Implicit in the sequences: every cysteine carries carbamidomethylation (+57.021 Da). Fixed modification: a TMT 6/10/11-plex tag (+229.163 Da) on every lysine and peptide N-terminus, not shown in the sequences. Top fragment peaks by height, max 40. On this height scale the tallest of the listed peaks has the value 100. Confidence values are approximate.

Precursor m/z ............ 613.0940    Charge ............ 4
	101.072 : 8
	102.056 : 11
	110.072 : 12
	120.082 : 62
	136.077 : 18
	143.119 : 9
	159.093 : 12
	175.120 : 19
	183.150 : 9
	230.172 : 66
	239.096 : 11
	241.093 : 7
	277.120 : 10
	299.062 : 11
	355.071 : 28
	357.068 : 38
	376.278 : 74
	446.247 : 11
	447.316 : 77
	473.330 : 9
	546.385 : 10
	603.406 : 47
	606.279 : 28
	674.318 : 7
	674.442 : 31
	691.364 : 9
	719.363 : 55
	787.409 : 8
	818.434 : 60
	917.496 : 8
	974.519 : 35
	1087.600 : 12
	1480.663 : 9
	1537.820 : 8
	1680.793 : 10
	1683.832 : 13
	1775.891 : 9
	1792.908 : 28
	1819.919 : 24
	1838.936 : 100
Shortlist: {"TDCLVVGLFEGQNLAGVAK": "99%"}
Elemental formula: C103[13C]8H183N25[15N]2O32S
Error: +0.7 ppm
Intensity explained: 61%
Cleavages seen: 12 of 18
From protein: Probable cytosol aminopeptidase (pepA, Q0K7F5)
Location: 23-41
Organism: Cupriavidus necator
Fragment ions:
	101.072 : 8 immonium Q
	102.056 : 11 immonium E
	110.072 : 12 ?
	120.082 : 62 immonium F
	136.077 : 18 ?
	143.119 : 9 ?
	159.093 : 12 ?
	175.120 : 19 ?
	183.150 : 9 ?
	230.172 : 66 intact tag
	239.096 : 11 ?
	241.093 : 7 ?
	277.120 : 10 internal FE
	299.062 : 11 ?
	355.071 : 28 ?
	357.068 : 38 ?
	376.278 : 74 y(1)+
	446.247 : 11 b(2)+
	447.316 : 77 y(2)+
	473.330 : 9 ?
	546.385 : 10 y(3)+
	603.406 : 47 y(4)+
	606.279 : 28 b(3)+
	674.318 : 7 ?
	674.442 : 31 y(5)+
	691.364 : 9 a(4)+
	719.363 : 55 b(4)+
	787.409 : 8 ?
	818.434 : 60 b(5)+
	917.496 : 8 b(6)+
	974.519 : 35 b(7)+
	1087.600 : 12 b(8)+
	1480.663 : 9 ?
	1537.820 : 8 ?
	1680.793 : 10 ?
	1683.832 : 13 ?
	1775.891 : 9 ?
	1792.908 : 28 ?
	1819.919 : 24 ?
	1838.936 : 100 ?

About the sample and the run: The material is from Cupriavidus necator H16. Recorded for this sample: strain: H16; material: cells. The digestion used trypsin. Spectra from Q Exactive. Fragment m/z values are singly charged equivalents where a charge could be assigned, and as recorded otherwise.